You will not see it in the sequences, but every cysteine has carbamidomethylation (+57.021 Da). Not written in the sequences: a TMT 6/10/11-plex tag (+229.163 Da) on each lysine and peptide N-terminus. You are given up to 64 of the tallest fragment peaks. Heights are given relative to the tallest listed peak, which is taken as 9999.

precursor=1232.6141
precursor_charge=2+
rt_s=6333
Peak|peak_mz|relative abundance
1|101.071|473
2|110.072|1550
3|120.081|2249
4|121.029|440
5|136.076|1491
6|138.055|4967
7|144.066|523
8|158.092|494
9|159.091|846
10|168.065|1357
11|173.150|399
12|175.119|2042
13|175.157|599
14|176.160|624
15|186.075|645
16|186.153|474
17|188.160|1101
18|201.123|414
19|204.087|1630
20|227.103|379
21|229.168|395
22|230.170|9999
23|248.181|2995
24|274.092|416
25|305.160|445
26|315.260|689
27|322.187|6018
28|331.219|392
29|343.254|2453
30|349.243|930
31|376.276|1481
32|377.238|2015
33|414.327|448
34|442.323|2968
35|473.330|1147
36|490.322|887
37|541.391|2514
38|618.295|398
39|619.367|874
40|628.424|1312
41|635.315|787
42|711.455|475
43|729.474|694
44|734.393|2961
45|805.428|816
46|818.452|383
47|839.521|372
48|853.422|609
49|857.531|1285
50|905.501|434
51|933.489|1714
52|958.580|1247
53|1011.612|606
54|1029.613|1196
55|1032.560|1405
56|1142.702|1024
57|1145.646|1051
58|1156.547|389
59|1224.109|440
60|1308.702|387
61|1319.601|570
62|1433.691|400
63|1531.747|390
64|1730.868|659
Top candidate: FIEDAQVLYSSEAFPTN(deam)FR [very high, 99%]
Calculated monoisotopic mass: 2463.2161 Da | Mass error: -1.0 ppm | Intensity explained: 48% | Bond coverage: 13 of 18 | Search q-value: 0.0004 | Neutral mass: 2463.214 Da | Residues the ladder does not order: S10-E12, A13-F14, P15-N17
Interpreted peaks: 101.071 (immonium Q), 120.081 (immonium F), 136.076 (immonium Y), 158.092 (y1-NH3), 175.119 (y1), 230.170 (whole tag), 305.160 (y2-NH3), 322.187 (y2), 349.243 (a1), 377.238 (b1), 490.322 (b2), 618.295 (y5-NH3), 619.367 (b3), 635.315 (y5), 734.393 (b4), 805.428 (b5), 853.422 (y7), 933.489 (b6), 1032.560 (b7), 1145.646 (b8), 1224.109 (precursor-NH3++), 1308.702 (b9), 1319.601 (y11), 1531.747 (y13)

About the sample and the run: The sample was taken from Bos taurus. Sample details: material: serum. Protease: trypsin. Acquisition was done on Q Exactive.